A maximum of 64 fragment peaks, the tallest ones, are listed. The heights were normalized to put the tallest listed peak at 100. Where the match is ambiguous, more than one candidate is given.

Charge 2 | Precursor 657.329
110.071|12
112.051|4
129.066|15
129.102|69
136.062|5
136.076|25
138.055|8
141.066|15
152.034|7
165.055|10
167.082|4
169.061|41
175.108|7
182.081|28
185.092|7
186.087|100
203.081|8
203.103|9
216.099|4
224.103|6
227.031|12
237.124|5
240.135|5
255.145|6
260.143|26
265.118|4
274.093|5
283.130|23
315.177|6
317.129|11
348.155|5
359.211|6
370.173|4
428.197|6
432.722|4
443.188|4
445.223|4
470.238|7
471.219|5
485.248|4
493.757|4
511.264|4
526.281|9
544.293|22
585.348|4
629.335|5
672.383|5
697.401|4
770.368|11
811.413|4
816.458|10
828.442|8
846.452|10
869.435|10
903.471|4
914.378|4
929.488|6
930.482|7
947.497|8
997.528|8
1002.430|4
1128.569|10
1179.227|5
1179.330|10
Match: GQMKVKGSNTTY
Probability: 99%
Formula: C55H92N16O19S
Calculated monoisotopic mass: 1312.6445 Da
Matched intensity: 54%
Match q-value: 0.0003
From protein: Mth938 domain-containing protein (AAMDC, Q9H7C9)
Position in protein: 12-23
Protein's organism: Homo sapiens
Order not fixed by the main ion series: G1-Q2, G7-N9
Identified fragments: 136.076 -> Imm-Y; 169.061 -> b2-NH3; 175.108 -> internal-TT-CO; 182.081 -> y1; 185.092 -> internal-TT-H2O; 186.087 -> b2; 203.103 -> internal-TT; 216.099 -> internal-NT; 260.143 -> internal-MK; 265.118 -> y2-H2O; 283.130 -> y2; 317.129 -> b3; 359.211 -> internal-MKV; 428.197 -> b4-NH3; 445.223 -> b4; 526.281 -> b5-H2O; 544.293 -> b5; 672.383 -> b6; 770.368 -> y7; 869.435 -> y8; 930.482 -> b9; 997.528 -> y9; 1128.569 -> y10

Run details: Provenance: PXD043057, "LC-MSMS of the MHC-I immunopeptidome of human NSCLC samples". Sample species: Homo sapiens. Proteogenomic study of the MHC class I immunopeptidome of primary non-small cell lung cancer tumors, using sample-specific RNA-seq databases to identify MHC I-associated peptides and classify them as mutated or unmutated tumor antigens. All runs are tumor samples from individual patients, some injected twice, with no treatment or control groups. Recorded for this sample: material: lung tumor tissue; clinical group: non-small cell lung carcinoma; extract: MHC class I immunoprecipitation (W6/32), eluted peptides. Proteolytic digestion was not part of the sample preparation. Instrument used: orbitrap.